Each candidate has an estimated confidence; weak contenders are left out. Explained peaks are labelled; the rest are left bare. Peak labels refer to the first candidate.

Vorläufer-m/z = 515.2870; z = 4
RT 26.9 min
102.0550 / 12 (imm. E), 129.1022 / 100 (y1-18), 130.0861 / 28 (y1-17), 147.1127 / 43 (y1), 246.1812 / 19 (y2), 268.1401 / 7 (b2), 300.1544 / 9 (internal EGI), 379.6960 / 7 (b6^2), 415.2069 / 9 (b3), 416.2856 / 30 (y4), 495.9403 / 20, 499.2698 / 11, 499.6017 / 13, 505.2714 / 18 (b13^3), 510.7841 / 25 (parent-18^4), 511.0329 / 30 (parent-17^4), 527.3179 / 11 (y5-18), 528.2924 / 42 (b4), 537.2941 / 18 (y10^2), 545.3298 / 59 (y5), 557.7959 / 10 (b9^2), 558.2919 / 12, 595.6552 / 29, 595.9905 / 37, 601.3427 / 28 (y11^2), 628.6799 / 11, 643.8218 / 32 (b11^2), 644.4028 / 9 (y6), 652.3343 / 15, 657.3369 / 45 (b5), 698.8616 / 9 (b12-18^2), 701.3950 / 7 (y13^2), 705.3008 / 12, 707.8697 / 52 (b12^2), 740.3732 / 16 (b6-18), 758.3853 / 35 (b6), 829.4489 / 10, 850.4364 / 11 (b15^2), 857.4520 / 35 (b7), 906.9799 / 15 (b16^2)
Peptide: [-17.0265]-QRFLETVKEGDKVEGIVK
P(correct): 50%
Lower-ranked matches: [-17.0265]-QRFLETVKEGDKVEGLVK (confidence 50%)
Leucine and isoleucine cannot be told apart here.

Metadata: The sample under study is from Akkermansia muciniphila ATCC BAA-835. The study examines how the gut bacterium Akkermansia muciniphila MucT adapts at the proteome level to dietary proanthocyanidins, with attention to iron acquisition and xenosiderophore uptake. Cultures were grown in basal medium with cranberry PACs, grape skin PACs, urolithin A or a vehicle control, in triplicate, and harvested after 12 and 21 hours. Sample conditions: strain: MucT (ATCC BAA-835); material: cells; medium: basal medium; treatment: vehicle control; time: 21 h. Peptides were generated by digestion with trypsin. Fragmentation was carried out by HCD, with Orbitrap Exploris 480 as the instrument.